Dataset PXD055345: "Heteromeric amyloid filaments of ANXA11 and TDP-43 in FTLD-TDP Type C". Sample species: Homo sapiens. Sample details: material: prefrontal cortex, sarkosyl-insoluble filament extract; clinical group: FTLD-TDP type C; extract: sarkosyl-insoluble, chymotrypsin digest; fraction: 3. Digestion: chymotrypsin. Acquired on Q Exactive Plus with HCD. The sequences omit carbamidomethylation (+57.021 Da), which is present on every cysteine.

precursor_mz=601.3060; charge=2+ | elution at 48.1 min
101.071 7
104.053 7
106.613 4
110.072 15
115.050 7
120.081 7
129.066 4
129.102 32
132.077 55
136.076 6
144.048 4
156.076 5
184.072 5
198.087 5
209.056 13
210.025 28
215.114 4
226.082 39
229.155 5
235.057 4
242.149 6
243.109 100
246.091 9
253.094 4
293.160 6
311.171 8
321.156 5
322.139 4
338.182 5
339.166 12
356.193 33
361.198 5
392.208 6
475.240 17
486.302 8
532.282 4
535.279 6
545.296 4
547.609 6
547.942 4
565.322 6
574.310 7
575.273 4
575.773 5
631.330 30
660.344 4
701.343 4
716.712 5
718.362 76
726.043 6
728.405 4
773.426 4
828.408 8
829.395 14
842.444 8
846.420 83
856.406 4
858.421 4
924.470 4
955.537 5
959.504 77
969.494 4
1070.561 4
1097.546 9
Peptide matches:
#1 NQLQSGVNRW [confident, 99%]
Modifications: none | Formula: C51H80N18O16 | Monoisotopic mass: 1200.6000 Da | Share of listed intensity explained: 60% | Backbone bonds with an ion: 7 of 9 | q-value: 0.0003 | Protein: Cytoplasmic dynein 1 heavy chain 1 (DYNC1H1, Q14204) | Residues: 243-252 | Residues the ladder does not order: N1-Q2, R9-W10
Matched peaks: 101.071: imm. Q | 215.114: a2 | 226.082: b2-NH3 | 242.149: internal QL | 243.109: b2 | 338.182: b3-H2O | 339.166: b3-NH3 | 356.193: b3 | 361.198: y2 | 475.240: y3 | 535.279: y9-H2O++ | 574.310: y4 | 631.330: y5 | 718.362: y6 | 828.408: y7-H2O | 829.395: y7-NH3 | 846.420: y7 | 959.504: y8